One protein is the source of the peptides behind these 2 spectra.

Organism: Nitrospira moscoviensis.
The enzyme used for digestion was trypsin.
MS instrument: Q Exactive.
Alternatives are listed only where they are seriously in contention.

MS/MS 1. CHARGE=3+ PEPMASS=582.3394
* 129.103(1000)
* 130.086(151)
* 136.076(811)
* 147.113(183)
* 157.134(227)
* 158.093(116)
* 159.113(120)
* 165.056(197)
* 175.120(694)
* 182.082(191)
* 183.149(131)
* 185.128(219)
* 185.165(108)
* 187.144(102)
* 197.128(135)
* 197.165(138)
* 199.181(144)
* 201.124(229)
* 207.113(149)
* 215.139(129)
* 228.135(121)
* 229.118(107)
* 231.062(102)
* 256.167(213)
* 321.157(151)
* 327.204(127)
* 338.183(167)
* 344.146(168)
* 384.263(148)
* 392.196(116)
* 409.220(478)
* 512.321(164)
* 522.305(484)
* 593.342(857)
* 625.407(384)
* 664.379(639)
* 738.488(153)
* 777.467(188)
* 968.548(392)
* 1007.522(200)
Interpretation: KGVVQILDDLAALAYR (confidence 99%)
Interpreted peaks: immonium Y = 136.08, int. LA-28 = 157.13, y_1-17 = 158.09, y_1 = 175.12, int. LA = 185.13, int. LD-28 = 201.12, int. VQ = 228.14, int. LD = 229.12, int. DD = 231.06, int. GVV = 256.17, y_2-17 = 321.16, int. VVQ = 327.20, y_2 = 338.18, int. LDD = 344.15, b_4 = 384.26, y_3-17 = 392.20, y_3 = 409.22, b_5 = 512.32, y_4 = 522.31, y_5 = 593.34, b_6 = 625.41, y_6 = 664.38, b_7 = 738.49, y_7 = 777.47, b_9 = 968.55, y_9 = 1007.52

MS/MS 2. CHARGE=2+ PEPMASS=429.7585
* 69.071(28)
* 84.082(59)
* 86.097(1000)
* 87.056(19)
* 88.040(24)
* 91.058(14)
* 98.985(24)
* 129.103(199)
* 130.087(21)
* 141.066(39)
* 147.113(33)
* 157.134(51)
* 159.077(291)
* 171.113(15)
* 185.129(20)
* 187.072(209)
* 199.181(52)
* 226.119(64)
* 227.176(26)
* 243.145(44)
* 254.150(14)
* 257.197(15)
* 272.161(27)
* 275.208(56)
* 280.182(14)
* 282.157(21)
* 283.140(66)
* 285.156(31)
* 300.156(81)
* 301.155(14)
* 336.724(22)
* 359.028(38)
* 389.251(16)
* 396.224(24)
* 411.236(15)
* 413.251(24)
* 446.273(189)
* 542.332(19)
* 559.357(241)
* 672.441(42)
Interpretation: DAILGNKK (confidence 99%)
Interpreted peaks: immonium K-17 = 84.08, immonium L/I = 86.10, immonium N = 87.06, a_1 = 88.04, y_1-18 = 129.10, y_1-17 = 130.09, y_1 = 147.11, int. AI-28 = 157.13, a_2 = 159.08, int. LG = 171.11, int. AI = 185.13, b_2 = 187.07, int. IL-28 = 199.18, int. IL = 227.18, int. NK = 243.15, y_2-18 = 257.20, a_3 = 272.16, y_2 = 275.21, y_5^2+ = 280.18, int. LGN = 285.16, b_3 = 300.16, y_6^2+ = 336.72, y_3 = 389.25, int. LGNK = 413.25, y_4 = 446.27, y_5-17 = 542.33, y_5 = 559.36, y_6 = 672.44

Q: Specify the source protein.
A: Viral histone-like protein (hupB, A0A0K2GIF8).

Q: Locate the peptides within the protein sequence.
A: KGVVQILDDLAALAYR (23-38), DAILGNKK (89-96).

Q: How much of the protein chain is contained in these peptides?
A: 24 of its 96 residues (25%).